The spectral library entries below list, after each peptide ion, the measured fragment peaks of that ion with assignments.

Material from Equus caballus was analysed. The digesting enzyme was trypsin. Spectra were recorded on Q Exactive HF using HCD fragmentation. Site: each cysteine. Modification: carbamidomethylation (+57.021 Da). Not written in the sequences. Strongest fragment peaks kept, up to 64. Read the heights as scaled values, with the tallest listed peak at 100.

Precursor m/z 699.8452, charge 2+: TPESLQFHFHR
101.071 13 Imm-Q
102.055 15 Imm-E
110.071 18 Imm-H
120.081 39 Imm-F
129.102 51
130.086 15
136.076 33
143.118 72
147.113 20
158.092 14 y1-NH3
159.076 19
159.091 12
167.094 13
171.113 43 a2
173.128 17 internal SL-CO
175.119 100 y1
183.150 20
199.108 53 b2
200.139 15
201.124 18 internal SL
204.134 12
226.118 11
227.103 34 internal PE
234.122 17
242.150 18 internal LQ
256.201 39
258.146 16
276.101 30
284.195 16
300.125 11
304.096 12
310.141 20 b3-H2O
312.179 39 y2
314.135 21 internal PES
328.153 16 b3
335.173 12
345.153 13
397.170 22 b4-H2O
415.181 23 b4
427.221 12 internal PESL
459.246 47 y3
510.256 14 b5-H2O
536.277 22 y8++
570.770 11
596.305 66 y4
638.300 16
649.324 50 y10++
652.415 31
656.318 21 b6
682.330 12
683.315 13
691.347 16
709.436 52
743.372 80 y5
803.360 12
854.404 16 y6-NH3
871.431 68 y6
940.477 12
984.514 30 y7
1071.546 59 y8
1095.669 12
1116.515 19
1157.615 15
1200.588 39 y9
Probability correct: 0.99